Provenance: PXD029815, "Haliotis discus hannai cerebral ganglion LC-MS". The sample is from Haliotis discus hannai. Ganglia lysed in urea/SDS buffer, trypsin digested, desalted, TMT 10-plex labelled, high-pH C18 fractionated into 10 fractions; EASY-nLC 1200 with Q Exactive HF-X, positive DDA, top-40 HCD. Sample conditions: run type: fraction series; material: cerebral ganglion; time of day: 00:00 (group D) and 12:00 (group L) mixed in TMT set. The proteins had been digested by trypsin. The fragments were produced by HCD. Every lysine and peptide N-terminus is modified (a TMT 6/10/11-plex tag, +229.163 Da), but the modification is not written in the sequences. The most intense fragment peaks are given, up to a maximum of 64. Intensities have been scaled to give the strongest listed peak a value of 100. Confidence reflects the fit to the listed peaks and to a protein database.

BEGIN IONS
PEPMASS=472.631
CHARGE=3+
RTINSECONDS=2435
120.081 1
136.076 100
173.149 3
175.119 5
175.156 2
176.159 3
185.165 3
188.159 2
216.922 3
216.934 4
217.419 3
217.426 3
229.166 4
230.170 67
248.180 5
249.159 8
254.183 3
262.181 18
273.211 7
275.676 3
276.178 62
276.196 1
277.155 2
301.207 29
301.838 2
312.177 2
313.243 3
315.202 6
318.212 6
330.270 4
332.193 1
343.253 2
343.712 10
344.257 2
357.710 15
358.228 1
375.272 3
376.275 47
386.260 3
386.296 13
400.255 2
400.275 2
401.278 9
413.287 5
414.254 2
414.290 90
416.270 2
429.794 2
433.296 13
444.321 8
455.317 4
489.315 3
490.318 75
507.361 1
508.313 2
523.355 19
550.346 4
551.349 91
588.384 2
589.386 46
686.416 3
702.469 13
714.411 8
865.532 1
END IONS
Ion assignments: 136.076 (imm(Y)); 551.349 (b3); 414.290 (b2); 490.318 (y3); 230.170 (intact tag); 276.178 (b3^2); 376.275 (y1); 589.386 (y4); 301.207 (b1); 523.355 (a3); 357.710 (b4^2); 433.296 (y2); 386.296 (a2); 702.469 (y5); 714.411 (b4); 249.159 (internal YL-28); 273.211 (a1); 686.416 (a4); 277.155 (internal YL); 414.254 (b5^2); 416.270 (y2-17); 865.532 (y6)
Best match: AIHYLVGGK
Assignment confidence: 99%
Modified residues: only the fixed ones; Molecular formula: C61[13C]8H112N14[15N]2O15; Calculated mass: 1414.8702 Da; Explained intensity: 82%; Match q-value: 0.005; Measured neutral mass: 1414.871 Da; Peptide ends: one end was not made by the enzyme